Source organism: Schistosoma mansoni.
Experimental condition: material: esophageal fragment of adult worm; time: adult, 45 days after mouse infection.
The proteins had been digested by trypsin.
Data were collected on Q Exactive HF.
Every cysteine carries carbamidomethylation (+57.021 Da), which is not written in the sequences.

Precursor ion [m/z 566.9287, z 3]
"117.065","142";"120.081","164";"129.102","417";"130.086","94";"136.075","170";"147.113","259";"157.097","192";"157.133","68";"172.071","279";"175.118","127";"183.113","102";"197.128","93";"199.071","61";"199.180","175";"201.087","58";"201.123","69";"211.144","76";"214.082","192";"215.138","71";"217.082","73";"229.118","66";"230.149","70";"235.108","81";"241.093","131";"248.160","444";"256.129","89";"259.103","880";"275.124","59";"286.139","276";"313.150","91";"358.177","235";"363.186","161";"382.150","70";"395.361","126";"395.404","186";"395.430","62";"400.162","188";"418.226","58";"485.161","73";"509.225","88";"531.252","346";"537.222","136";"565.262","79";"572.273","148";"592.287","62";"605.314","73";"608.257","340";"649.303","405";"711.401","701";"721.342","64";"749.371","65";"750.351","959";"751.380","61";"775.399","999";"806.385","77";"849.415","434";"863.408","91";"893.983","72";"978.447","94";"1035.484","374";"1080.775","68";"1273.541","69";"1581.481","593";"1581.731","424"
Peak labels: y(1) +K at 147.113, y(2) +T at 248.160, y(3) +D at 363.186, y(5) +EI at 605.314, y(7) +GS at 749.371, y(8) +G at 806.385, y(9) +G at 863.408, y(10) +D at 978.447, b(3) +DFH at 400.162, b(4) +H at 537.222, b(5) +A at 608.257, b(6) +I at 721.342, y(1)-18 at 129.102, y(1)-17 at 130.086, y(2)-18 at 230.149, b(3)-18 at 382.150, a(2) at 235.108, a(4) at 509.225, F immonium at 120.081
Peptide candidates:
  DFHHAIDGGGSEIDTK | 99%
Modifications: none
Chemical formula: C72H107N21O27
Error: -0.2 ppm
Bonds covered: 11 of 15
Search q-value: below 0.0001
Measured neutral mass: 1697.764 Da
Another precursor seems to contribute: VGEVTGSSGWR (2+, m/z 567.78): b(2) at 157.097, y(1) at 175.118, b(3) at 286.139, y(5) at 592.287, y(6) at 649.303, y(7) at 750.351, y(10) at 1035.484